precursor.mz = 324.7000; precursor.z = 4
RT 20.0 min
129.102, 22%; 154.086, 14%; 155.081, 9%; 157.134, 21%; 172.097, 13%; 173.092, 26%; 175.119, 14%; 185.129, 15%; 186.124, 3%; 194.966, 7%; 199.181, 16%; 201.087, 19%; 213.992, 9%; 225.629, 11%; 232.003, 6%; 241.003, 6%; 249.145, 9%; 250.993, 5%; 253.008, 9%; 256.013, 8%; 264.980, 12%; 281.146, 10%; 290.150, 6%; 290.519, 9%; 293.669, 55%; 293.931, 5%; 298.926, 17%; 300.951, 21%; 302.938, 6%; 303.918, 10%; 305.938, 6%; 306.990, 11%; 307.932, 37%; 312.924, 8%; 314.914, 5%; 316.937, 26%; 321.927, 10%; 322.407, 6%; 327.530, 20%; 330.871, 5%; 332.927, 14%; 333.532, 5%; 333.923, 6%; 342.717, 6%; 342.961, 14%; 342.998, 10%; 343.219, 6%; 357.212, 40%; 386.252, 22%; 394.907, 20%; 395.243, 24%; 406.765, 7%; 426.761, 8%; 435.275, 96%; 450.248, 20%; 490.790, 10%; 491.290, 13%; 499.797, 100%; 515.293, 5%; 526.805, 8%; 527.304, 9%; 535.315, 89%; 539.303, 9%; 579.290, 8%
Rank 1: LLAEGKKPRQR 0.90
PTMs: none
Formula: C56H102N20O15
Monoisotopic mass: 1294.7834 Da
Error: -9.6 ppm
Share of listed intensity explained: 52%
Bonds covered: 7 of 10
Source protein: G protein-activated inward rectifier potassium channel 4 (KCNJ5, P48544)
Species: Homo sapiens
Precursor neutral mass: 1294.771 Da
Order not shown by the fragments: K7-Q10
Fragment ions: y1 (175.119); y5(2+) (342.717); y6(2+) (406.765); y7(2+) (435.275); y7(3+) (290.519); y8(2+) (499.797); y8(3+) (333.532); y9(2+) (535.315); y9(3+) (357.212); y10(3+) (394.907); y4-NH3 (539.303); y7-NH3(2+) (426.761); y8-H2O(2+) (490.790); y9-NH3(2+) (526.805); a2 (199.181); internal LA-CO (157.134); internal AE-CO (173.092); internal LA (185.129); internal GK (186.124); internal AE (201.087); y10(3+) M+1 (395.243); y9-NH3(2+) M+1 (527.304)

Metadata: Sample origin: Homo sapiens. Cleavage enzyme: trypsin. Fragmentation mode: HCD.